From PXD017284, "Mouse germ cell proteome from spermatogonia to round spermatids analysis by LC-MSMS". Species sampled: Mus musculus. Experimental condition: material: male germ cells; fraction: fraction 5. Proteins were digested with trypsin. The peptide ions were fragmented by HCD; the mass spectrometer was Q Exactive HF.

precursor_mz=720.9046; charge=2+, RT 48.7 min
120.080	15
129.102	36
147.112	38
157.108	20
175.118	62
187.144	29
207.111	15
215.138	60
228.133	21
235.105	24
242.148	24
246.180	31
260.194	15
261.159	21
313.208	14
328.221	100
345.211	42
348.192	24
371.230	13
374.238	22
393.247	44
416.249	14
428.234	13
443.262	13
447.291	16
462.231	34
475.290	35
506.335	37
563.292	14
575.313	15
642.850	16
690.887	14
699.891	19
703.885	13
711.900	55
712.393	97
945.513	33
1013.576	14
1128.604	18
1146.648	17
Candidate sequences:
- RRDEMLGLVPVR	good
Elemental formula: C61H109N21O17S
Monoisotopic mass: 1439.8031 Da
Bond coverage: 4 of 11
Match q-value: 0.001
From protein: DNA repair protein RAD50 (Rad50, P70388)
Organism: Mus musculus
Order taken from the database: E4-V11
Labelled peaks:
712.393  precursor-NH3^2
175.118  y1
711.900  precursor-H2O^2
157.108  y1-H2O
1128.604  y10
642.850  y11^2
575.313  b10-H2O^2
313.208  b2
1013.576  y9
428.234  b3